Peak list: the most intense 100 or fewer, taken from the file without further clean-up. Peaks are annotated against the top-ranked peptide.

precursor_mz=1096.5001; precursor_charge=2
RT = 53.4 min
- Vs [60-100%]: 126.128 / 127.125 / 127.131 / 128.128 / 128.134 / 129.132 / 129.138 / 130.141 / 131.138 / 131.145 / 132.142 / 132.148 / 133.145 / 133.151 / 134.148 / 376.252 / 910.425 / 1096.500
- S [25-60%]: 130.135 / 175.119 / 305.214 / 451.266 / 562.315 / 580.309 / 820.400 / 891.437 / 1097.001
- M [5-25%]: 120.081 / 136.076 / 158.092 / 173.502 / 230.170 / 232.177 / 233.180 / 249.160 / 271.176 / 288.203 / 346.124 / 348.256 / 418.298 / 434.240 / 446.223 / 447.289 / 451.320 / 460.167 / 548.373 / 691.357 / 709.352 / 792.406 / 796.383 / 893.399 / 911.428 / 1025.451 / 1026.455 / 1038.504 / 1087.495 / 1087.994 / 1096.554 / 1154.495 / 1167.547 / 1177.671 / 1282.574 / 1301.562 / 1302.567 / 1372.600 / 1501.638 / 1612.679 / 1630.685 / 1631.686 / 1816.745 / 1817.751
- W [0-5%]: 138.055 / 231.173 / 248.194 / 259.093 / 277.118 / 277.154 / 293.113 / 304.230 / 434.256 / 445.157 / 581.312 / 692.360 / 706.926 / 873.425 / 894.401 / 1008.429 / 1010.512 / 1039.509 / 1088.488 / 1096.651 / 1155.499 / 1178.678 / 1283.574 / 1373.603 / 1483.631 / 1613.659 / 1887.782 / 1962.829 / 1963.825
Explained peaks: 910.425 is y7+; 1096.500 is precursor++; 129.132 is reporter ion; 128.128 is reporter ion; 129.138 is reporter ion; 127.131 is reporter ion; 127.125 is reporter ion; 130.141 is reporter ion; 131.138 is reporter ion; 133.151 is reporter ion; 126.128 is reporter ion; 128.134 is reporter ion; 131.145 is reporter ion; 132.142 is reporter ion; 133.145 is reporter ion; 132.148 is reporter ion; 134.148 is reporter ion; 376.252 is b1+; 130.135 is reporter ion; 562.315 is b3+; 1097.001 is precursor++ 13C; 175.119 is y1+; 891.437 is b6+; 820.400 is b5+; 580.309 is y4+; 451.266 is y3+; 305.214 is tag ion; 447.289 is b2+; 348.256 is a1+; 691.357 is b4+; 1630.685 is y13+; 911.428 is y7+ 13C; 1025.451 is y8+; 893.399 is y7-NH3+; 1372.600 is y11+; 1038.504 is b7+; 1301.562 is y10+; 1631.686 is y13+ 13C; 1154.495 is y9+; 796.383 is y6+; 1282.574 is b9+; 249.160 is internal YI-CO; 288.203 is y2+; 1501.638 is y12+; 1087.495 is precursor-H2O++; 271.176 is y2-NH3+; 1167.547 is b8+; 434.240 is y3-NH3+; 136.076 is imm Y; 1026.455 is y8+ 13C; 158.092 is y1-NH3+; 709.352 is y5+; 1612.679 is b12+; 1817.751 is y15+ 13C; 120.081 is imm F; 792.406 is a5+; 1302.567 is y10+ 13C; 460.167 is internal NSEE; 1816.745 is y15+; 346.124 is internal SEE; 1087.994 is precursor-H2O++ 13C; 1373.603 is y11+ 13C; 293.113 is internal EY; 581.312 is y4+ 13C; 277.154 is internal YI; 277.118 is internal FE; 1088.488 is precursor-H2O++ 13C2; 1010.512 is a7+; 1155.499 is y9+ 13C; 259.093 is internal EE; 1283.574 is b9+ 13C; 692.360 is b4+ 13C; 1008.429 is y8-NH3+; 894.401 is y7-NH3+ 13C; 1613.659 is y13-NH3+; 1039.509 is b7+ 13C; 873.425 is b6-H2O+; 445.157 is internal ADEE; 1887.782 is b14-NH3+
Candidate peptides:
1. [TMTpro]-AADEEAFEDNSEEYIR (99%)
PTMs: a TMTpro tag on the N-terminus; Precursor mass error: -1.0 ppm; Matched intensity: 94%; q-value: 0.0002; Protein match: Exportin-2 (Cse1l, A0ABK0L107); Residues: 356-371; Species: Rattus norvegicus; Precursor neutral mass: 2190.986 Da; Order taken from the database: none

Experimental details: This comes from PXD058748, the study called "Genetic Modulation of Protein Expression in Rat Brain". Sample origin: Rattus norvegicus. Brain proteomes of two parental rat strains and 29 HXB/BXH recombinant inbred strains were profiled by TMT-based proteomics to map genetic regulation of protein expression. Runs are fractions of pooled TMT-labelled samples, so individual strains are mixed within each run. Experimental condition: material: whole brain. Proteins were subjected to digestion with trypsin. Data were collected with HCD fragmentation on Orbitrap Fusion.